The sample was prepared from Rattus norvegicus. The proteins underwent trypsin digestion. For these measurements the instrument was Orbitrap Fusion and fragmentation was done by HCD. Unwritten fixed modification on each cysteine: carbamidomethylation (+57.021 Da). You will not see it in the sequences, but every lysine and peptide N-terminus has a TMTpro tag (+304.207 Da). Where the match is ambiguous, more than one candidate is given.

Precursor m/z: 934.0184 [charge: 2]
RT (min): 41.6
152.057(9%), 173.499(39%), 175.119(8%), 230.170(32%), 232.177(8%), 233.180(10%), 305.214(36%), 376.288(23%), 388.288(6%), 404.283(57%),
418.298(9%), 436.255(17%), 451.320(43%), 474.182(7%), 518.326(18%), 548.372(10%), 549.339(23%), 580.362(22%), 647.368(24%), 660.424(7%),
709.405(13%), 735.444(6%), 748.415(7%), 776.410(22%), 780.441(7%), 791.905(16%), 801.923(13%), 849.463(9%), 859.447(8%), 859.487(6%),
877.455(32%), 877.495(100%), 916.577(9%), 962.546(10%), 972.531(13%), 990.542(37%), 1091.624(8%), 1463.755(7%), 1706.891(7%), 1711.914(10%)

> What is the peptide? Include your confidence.
VNEETLPAEEK
Certainty: 0.99
Alternative assignments: none

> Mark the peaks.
{"305.214": "intact tag", "376.288": "a1", "404.283": "b1", "451.320": "y1", "474.182": "internal NEET", "518.326": "b2", "580.362": "y2", "647.368": "b3", "709.405": "y3", "748.415": "a4", "776.410": "b4", "780.441": "y4", "849.463": "a5", "859.447": "b5-H2O", "859.487": "y5-H2O", "877.455": "b5", "877.495": "y5", "962.546": "a6", "972.531": "b6-H2O", "990.542": "b6", "1091.624": "y7", "1463.755": "y10"}

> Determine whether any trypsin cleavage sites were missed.
It has none.

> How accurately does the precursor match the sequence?
The error is -0.5 ppm relative to the theoretical m/z of 934.0189.

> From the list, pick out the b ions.
b1, b2, b3, b4, b5 and b6.

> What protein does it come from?
Spectrin repeat containing nuclear envelope protein 1 (Syne1, A0ABK0LEP2), residues 4792 to 4802; the same sequence is also encoded elsewhere (other genes: 1).